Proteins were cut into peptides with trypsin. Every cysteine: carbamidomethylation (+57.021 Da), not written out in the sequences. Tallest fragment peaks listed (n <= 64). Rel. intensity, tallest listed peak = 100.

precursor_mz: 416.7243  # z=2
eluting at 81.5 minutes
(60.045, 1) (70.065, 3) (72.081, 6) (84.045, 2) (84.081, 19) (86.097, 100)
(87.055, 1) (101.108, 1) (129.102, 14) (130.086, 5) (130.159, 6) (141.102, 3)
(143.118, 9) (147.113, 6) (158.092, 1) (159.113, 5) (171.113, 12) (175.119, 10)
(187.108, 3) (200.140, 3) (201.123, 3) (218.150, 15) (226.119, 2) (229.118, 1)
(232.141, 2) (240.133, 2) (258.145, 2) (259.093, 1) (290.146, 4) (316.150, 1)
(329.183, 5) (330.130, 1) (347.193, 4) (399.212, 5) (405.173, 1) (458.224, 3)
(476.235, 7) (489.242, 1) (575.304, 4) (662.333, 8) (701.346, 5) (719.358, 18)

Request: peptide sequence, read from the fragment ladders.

The precursor at m/z 416.7243, charge 2+, has a neutral mass of 831.434 Da.

Here is the y series, read from the C-terminus and starting from water plus a proton (19.018):
y1 147.113: +128.095 = K
y2 218.150: +71.037 = A
y3 347.193: +129.043 = E
y4 476.235: +129.042 = E
y5 575.304: +99.069 = V
y6 662.333: +87.029 = S
y7 719.358: +57.025 = G
From the last y ion to the whole peptide (MH+): 113.08 = L/I

b ladder, read from the N-terminal end, beginning with a proton (1.007):
b2 171.113: +170.106 = maybe A + V, or G + L/I; order not shown
b3 258.145: +87.032 = S

The match is the peptide LGSVEEAK. Its calculated mass is 831.434 Da. The masses do not tell L from I, so that choice is not read from the ladders.

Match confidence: 99%
Identified fragments: 86.097: immonium L/I, 84.081: immonium K-NH3, 719.358: y7+, 218.150: y2+, 129.102: y1-H2O+, 171.113: b2+, 143.118: a2+, 662.333: y6+, 476.235: y4+, 72.081: immonium V, 147.113: y1+, 701.346: y7-H2O+, 159.113: int. SV-CO, 130.086: y1-NH3+, 329.183: y3-H2O+, 347.193: y3+, 575.304: y5+, 458.224: y4-H2O+, 187.108: int. SV, 200.140: y2-H2O+, 201.123: y2-NH3+, 84.045: immonium E-H2O, 240.133: b3-H2O+, 258.145: b3+, 101.108: immonium K, 316.150: int. SVE, 229.118: int. VE, 60.045: immonium S, 259.093: int. EE, 330.130: int. EEA